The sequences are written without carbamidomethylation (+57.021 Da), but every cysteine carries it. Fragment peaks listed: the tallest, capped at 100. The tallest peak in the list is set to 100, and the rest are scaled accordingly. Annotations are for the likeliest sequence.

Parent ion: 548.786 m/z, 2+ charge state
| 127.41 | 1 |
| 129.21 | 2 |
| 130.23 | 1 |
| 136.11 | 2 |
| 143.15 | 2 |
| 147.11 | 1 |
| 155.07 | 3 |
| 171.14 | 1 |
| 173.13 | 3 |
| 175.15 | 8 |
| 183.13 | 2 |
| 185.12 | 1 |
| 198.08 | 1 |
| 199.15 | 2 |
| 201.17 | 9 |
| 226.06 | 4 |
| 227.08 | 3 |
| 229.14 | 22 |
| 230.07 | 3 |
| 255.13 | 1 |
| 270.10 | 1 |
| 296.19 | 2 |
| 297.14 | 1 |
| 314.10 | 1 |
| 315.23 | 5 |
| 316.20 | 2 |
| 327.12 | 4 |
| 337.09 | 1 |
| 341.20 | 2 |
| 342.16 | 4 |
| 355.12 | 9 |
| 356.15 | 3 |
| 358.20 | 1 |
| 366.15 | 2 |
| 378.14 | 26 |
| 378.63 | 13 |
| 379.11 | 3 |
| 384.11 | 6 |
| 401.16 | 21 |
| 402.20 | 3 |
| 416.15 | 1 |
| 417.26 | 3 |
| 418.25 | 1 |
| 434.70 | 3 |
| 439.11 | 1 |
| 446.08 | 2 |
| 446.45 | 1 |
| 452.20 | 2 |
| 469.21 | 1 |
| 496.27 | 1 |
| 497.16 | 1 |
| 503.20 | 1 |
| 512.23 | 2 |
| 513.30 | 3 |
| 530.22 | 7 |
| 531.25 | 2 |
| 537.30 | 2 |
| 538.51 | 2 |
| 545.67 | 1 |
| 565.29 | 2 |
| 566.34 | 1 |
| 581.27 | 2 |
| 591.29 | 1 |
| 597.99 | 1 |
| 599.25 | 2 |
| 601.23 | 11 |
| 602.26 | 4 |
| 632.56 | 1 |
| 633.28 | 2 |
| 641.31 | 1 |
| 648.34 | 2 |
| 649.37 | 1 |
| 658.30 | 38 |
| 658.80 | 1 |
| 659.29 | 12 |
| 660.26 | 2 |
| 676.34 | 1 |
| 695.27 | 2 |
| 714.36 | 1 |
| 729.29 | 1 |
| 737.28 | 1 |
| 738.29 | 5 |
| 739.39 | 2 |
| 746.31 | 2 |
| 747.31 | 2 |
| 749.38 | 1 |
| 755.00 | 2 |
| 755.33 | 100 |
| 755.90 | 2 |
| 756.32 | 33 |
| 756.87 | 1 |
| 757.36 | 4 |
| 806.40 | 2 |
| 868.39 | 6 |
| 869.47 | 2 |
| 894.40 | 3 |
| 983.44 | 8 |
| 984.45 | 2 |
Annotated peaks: 175.15 y1, 201.17 a2, 229.14 b2, 342.16 b3, 378.14 y7^2+, 384.11 y3-NH3, 401.16 y3, 402.20 y3 13C, 434.70 y8^2+, 530.22 y4, 531.25 y4 13C, 601.23 y5, 602.26 y5 13C, 658.30 y6, 738.29 y7-NH3, 739.39 y7-NH3 13C, 755.33 y7, 868.39 y8, 869.47 y8 13C, 894.40 a9, 983.44 y9, 984.45 y9 13C
Best hit: IDLPGAEPER
Probability: 99%
Mods: none; Molecular formula: C47H77N13O17; Calculated mass: 1095.5560 Da; Matched intensity: 59%; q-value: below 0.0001; Protein match: Elongation factor 4 (lepA, Q112D2); Location: 138-147; Residues whose order the peaks leave open: P8-E9

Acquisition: Source organism: Trichodesmium erythraeum IMS101. Sample conditions: strain: IMS101. Digestion was done with trypsin. Acquisition was done on Orbitrap Fusion. Expect fragment mass errors of up to 0.5 m/z.